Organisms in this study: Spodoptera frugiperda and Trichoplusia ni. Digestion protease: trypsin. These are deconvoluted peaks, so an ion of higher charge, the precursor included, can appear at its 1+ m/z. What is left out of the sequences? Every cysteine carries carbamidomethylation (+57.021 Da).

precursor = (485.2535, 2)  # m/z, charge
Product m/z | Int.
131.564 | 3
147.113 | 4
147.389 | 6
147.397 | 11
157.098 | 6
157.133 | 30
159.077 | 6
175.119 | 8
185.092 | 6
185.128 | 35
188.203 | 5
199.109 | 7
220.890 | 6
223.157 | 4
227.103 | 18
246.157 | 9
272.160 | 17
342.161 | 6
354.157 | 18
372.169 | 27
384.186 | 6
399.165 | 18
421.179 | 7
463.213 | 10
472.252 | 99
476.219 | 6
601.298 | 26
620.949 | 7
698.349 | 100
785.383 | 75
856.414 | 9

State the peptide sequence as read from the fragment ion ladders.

The precursor's neutral mass is 968.492 Da, given m/z 485.2535 and charge 2+.

Beginning at water plus a proton (19.018), read the y ions from the C-terminus:
y1 175.119: +156.101 = R
y2 246.157: +71.038 = A
y4 472.252: +226.095 = a gap that could be E + P
y5 601.298: +129.046 = E
y6 698.349: +97.051 = P
y7 785.383: +87.034 = S
y8 856.414: +71.031 = A
Last y ion to MH+: 113.09 = L/I

b ladder as read from the N-terminus, with a proton (1.007) as the base:
b2 185.128: +184.121 = a gap that could be A + L/I
b3 272.160: +87.032 = S

The steps fix LASPE[226.095]AR, where a mass stands for residues that they leave open. I and L are not distinguished.

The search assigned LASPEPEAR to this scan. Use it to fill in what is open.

- PE: calculated 226.095, observed 226.095
Calculated mass 968.493 Da; observed 968.492 Da.

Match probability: 0.99
Interpreted peaks: y6 (698.349) | y4 (472.252) | y7 (785.383) | b2 (185.128) | a2 (157.133) | y5 (601.298) | int(PE) (227.103) | b3 (272.160) | y8 (856.414) | y2 (246.157) | y1 (175.119) | int(PE-CO) (199.109) | y7-H2O++ (384.186) | int(SP-CO) (157.098) | int(AS) (159.077) | int(SP) (185.092)